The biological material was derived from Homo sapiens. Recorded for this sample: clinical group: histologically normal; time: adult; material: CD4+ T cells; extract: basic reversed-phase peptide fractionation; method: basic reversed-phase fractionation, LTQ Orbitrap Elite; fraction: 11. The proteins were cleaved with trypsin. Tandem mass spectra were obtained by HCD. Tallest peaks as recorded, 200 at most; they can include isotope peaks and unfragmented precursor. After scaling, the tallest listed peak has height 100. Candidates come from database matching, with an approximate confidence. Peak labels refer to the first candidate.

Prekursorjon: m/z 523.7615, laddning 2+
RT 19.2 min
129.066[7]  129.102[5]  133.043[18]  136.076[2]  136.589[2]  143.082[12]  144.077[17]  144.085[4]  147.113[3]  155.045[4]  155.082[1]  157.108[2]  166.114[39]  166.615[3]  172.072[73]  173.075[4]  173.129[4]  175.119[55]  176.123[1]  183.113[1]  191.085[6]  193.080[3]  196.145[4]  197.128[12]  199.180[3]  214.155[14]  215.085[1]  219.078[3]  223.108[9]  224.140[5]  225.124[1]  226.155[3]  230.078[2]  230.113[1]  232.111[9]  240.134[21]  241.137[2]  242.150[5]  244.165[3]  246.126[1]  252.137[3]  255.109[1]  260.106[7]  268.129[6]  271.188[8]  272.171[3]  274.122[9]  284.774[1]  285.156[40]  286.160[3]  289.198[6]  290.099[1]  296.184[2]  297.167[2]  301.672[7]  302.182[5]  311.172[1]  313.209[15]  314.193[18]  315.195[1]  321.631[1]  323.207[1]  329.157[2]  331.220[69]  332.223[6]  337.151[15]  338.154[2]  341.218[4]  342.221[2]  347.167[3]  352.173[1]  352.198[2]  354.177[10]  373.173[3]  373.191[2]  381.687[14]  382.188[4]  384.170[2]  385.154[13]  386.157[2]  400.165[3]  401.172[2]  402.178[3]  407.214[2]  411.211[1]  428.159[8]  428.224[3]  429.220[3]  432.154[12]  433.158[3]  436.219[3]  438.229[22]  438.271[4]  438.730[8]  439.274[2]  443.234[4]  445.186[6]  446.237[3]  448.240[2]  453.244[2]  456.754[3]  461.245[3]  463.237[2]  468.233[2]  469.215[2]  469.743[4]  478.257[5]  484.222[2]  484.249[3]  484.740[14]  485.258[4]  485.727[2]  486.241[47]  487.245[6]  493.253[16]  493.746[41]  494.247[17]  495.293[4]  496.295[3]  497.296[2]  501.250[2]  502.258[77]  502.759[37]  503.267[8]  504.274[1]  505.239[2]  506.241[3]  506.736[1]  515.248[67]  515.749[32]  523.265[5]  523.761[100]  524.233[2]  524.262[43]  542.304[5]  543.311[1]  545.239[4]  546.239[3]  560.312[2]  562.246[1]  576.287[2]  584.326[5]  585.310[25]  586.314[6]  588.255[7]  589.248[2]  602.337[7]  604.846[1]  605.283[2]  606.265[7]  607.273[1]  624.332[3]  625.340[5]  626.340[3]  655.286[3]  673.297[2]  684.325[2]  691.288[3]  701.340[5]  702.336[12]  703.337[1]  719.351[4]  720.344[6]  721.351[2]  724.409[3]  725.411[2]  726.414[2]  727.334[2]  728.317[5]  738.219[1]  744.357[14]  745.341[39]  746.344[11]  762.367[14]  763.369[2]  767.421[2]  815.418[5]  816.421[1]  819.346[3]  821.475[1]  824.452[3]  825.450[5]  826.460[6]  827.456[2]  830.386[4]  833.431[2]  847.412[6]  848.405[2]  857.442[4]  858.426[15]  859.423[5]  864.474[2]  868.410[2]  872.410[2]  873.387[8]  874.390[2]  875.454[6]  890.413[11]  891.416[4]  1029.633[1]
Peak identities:
mz,ion
175.119,y1 +R
331.220,y2 +R
252.137,y4²⁺ +GD
602.337,y5 +V
301.672,y5²⁺
762.367,y6 +C(+57.02)
381.687,y6²⁺
875.454,y7 +I
438.229,y7²⁺
172.072,b1 +(+43.01)-Q
285.156,b2 +I
445.186,b3 +C(+57.02)
872.410,b7
157.108,y1-H2O
313.209,y2-H2O
314.193,y2-NH3
429.220,y3-NH3
485.258,y4-H2O
486.241,y4-NH3
584.326,y5-H2O
585.310,y5-NH3
744.357,y6-H2O
745.341,y6-NH3
373.173,y6-NH3²⁺
857.442,y7-H2O
858.426,y7-NH3
268.129,b2-NH3
428.159,b3-NH3
144.077,a1
515.248,precursor-NH3²⁺
523.761,precursor²⁺
232.111,internal-C(+57.02)V-CO
246.126,internal-IC(+57.02)-CO
260.106,internal-C(+57.02)V
274.122,internal-IC(+57.02)
329.157,internal-GDR
373.191,internal-IC(+57.02)V
428.224,internal-VGDR
432.154,internal-C(+57.02)VGD
133.043,imm(C(cam))
173.075,b1 M+1
176.123,y1 M+1
286.160,b2 M+1
315.195,y2-NH3 M+1
332.223,y2 M+1
382.188,y6²⁺ M+1
433.158,internal-C(+57.02)VGD M+1
438.730,y7²⁺ M+1
487.245,y4-NH3 M+1
515.749,precursor-NH3²⁺ M+1
524.262,precursor²⁺ M+1
586.314,y5-NH3 M+1
746.344,y6-NH3 M+1
763.369,y6 M+1
859.423,y7-NH3 M+1
Interpretation: (+43.01)-QIC(+57.02)VGDRR
Estimated probability: 99%
PTMs: carbamylation on the N-terminus and carbamidomethylation on C3
Precursor error: -0.3 ppm
Bond coverage: 6 of 7
Protein match: Cathepsin G (CTSG, P08311)
Taxon: Homo sapiens
Observed mass: 1045.508 Da
Order taken from the database: G5-D6